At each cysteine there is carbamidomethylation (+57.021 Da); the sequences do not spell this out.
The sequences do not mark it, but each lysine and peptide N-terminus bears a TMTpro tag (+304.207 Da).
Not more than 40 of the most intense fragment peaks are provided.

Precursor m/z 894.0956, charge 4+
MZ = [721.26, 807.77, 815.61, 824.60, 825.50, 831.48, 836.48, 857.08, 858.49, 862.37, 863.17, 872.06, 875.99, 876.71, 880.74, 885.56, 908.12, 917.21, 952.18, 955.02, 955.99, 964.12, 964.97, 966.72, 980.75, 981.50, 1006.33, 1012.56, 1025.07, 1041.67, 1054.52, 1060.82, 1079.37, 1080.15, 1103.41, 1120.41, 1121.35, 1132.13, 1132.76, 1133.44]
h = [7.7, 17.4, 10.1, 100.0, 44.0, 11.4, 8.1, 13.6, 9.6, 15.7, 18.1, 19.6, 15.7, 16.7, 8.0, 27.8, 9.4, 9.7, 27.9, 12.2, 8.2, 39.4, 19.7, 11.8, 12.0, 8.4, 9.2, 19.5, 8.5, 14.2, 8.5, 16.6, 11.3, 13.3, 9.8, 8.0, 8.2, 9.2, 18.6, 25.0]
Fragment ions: 862.37 = y8 | 1006.33 = y10 +GS | 1120.41 = y12 +GG | 807.77 = y16++ | 836.48 = y17++ +G | 872.06 = y18++ +A | 964.12 = y20++ +PS | 824.60 = b11++ | 952.18 = b14++ +PSA
Top hit: HRPQSSDCCSQPSAGSSCCGGGSGQHSGGCC - 0.90
Mods: only the fixed ones; Elemental formula: C126[13C]7H210N48[15N]2O54S6; Error: -5.3 ppm; Explained intensity: 36%; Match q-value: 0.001; Source protein: Late cornified envelope protein 1F (LCE1F, Q5T754); Taxon: Homo sapiens; Precursor neutral mass: 3572.353 Da; Order not shown by the fragments: H1-Q11, P12-S13, S16-C19, G22-S23, G24-C31

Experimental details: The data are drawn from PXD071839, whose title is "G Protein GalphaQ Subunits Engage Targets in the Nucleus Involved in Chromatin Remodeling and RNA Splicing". Material from Homo sapiens was analysed. Recorded for this sample: strain: HEK293A; material: cells; extract: streptavidin pulldown of biotinylated proteins; multiplexed conditions: Galphaq(Q209L)-TurboID, Galphaq(wild type)-TurboID, TurboID-CaaX control. The digestion used trypsin. Instrument used: Orbitrap Fusion. Fragmentation used: CID. MS2 resolution: low (0.5 m/z tolerance).